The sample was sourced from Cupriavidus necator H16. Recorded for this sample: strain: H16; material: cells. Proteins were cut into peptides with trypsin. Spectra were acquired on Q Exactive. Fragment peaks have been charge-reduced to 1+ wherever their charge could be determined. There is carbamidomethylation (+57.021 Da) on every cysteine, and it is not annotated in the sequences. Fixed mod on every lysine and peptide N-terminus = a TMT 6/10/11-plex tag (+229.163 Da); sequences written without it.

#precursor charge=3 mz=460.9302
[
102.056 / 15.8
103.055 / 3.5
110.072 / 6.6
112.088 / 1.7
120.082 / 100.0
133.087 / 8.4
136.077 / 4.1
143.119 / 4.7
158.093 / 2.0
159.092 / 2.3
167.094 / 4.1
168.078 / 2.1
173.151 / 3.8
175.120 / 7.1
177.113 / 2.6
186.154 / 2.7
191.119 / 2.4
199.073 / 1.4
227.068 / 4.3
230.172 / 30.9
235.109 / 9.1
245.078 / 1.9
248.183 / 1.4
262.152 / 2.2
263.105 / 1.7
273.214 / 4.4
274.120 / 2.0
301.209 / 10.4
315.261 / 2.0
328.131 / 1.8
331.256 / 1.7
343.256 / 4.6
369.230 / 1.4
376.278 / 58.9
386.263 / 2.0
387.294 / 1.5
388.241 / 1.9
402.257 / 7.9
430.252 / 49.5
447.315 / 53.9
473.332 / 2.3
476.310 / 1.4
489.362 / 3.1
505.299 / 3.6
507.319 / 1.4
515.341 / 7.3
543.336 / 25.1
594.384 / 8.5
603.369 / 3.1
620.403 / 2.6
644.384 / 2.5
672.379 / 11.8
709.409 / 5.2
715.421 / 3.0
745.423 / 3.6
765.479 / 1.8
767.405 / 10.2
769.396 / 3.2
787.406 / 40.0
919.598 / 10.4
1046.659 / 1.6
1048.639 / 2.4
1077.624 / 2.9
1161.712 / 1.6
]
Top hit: AEIEDFAK
Estimated confidence: confident, 99%
Modified residues: only the fixed ones
Error: -1.1 ppm
Share of listed intensity explained: 77%
Backbone bonds with an ion: 7 of 7
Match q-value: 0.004
Protein: Trigger factor (tig, Q0KBK5)
Residues: 384-391
Taxon: Cupriavidus necator
Observed mass: 1379.769 Da
Residues whose order the peaks leave open: none
Fragment ions:
m/z 102.06: imm. E
m/z 120.08: imm. F
m/z 227.07: ED-H2O internal
m/z 230.17: whole tag
m/z 235.11: DF-CO internal
m/z 245.08: ED internal
m/z 263.11: DF internal
m/z 273.21: a1
m/z 301.21: b1
m/z 376.28: y1
m/z 402.26: a2
m/z 430.25: b2
m/z 447.32: y2
m/z 515.34: a3
m/z 543.34: b3
m/z 594.38: y3
m/z 644.38: a4
m/z 672.38: b4
m/z 709.41: y4
m/z 769.40: b5-H2O
m/z 787.41: b5